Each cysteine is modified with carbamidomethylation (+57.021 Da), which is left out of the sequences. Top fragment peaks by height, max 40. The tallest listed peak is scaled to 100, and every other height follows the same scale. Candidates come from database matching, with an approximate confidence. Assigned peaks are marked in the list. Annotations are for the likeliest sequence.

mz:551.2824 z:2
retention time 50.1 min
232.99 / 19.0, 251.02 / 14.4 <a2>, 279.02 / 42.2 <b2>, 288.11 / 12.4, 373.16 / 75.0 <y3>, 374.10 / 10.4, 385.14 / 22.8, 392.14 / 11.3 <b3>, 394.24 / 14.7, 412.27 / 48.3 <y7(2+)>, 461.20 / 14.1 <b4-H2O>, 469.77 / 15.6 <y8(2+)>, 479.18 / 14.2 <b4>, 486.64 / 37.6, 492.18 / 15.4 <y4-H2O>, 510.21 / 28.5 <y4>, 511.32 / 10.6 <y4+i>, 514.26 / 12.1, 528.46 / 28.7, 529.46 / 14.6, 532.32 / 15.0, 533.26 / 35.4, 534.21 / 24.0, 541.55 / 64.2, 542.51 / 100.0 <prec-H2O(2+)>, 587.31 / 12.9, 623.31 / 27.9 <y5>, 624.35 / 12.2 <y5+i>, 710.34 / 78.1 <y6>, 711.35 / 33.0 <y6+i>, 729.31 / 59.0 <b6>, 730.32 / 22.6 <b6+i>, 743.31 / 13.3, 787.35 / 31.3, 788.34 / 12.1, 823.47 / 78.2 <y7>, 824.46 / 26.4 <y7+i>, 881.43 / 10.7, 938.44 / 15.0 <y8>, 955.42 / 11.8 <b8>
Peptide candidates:
#1 YDLSLHPEK (0.99)
Modifications: none
Elemental formula: C50H76N12O16
Share of listed intensity explained: 66%
Bonds covered: 7 of 8
Protein: Peptidase S9 prolyl oligopeptidase catalytic domain-containing protein (HNR31_001668, A0A7V9Z6D7)
Position in protein: 179-187
Species: Thermaerobacillus caldiproteolyticus
Precursor neutral mass: 1100.550 Da
Residues the ladder does not order: P7-E8

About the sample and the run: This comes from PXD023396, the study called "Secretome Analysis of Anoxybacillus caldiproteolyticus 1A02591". Species sampled: Thermaerobacillus caldiproteolyticus. Sample details: strain: 1A02591; material: culture supernatant (secretome); medium: casein medium (0.3% casein, 0.2% yeast extract, artificial seawater, pH 7.5); time: 12 h growth at 55°C; extract: TCA/acetone precipitated proteins, trypsin digest; genome: JAEILW000000000. The sample was digested using trypsin. Spectra were recorded on LTQ Orbitrap Elite using CID fragmentation. Fragment masses are of low resolution, good to about 0.5 m/z.